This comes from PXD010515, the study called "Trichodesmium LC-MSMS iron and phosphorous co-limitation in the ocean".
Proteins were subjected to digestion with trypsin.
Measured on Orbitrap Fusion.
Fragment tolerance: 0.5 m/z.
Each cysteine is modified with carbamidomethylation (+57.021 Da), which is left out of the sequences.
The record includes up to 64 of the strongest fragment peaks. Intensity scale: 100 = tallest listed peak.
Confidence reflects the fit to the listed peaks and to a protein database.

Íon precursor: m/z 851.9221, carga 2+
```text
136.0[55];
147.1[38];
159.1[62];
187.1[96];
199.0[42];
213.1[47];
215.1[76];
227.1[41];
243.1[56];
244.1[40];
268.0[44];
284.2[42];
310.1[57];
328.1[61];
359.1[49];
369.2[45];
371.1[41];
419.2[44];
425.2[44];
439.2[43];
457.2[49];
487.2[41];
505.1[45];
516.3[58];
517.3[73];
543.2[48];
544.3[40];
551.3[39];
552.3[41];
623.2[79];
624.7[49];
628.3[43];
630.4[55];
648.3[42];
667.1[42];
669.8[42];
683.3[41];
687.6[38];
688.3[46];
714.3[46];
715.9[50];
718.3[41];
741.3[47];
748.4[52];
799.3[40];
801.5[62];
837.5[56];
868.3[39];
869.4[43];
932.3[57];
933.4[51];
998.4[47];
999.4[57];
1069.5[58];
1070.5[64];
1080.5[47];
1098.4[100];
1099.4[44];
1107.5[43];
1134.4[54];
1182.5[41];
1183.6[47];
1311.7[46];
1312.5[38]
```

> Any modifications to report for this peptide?
Yes, it has oxidation on M9.

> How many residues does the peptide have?
14 residues.

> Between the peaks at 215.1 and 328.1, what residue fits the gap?
The match is leucine or isoleucine (L/I): gap 113.0, residue mass 113.1.

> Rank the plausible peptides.
TLLELAEYM[+15.9949]AFTER, probability 0.99

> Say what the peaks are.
[(136.0, "immonium Y"), (187.1, "a2"), (215.1, "b2"), (310.1, "b3-H2O"), (328.1, "b3"), (439.2, "b4-H2O"), (457.2, "b4"), (552.3, "b5-H2O or y4"), (623.2, "y5"), (688.3, "y11(2+)"), (801.5, "y13(2+)"), (933.4, "y7"), (1080.5, "b9")]

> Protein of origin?
ATPase involved in DNA repair (Tery_0159, Q11A21), residues 145 to 158.

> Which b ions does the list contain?
b2, b3, b4 and b9.

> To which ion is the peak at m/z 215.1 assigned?
mz=215.1; ion=b2; description=the first 2 residues (TL), charge 1+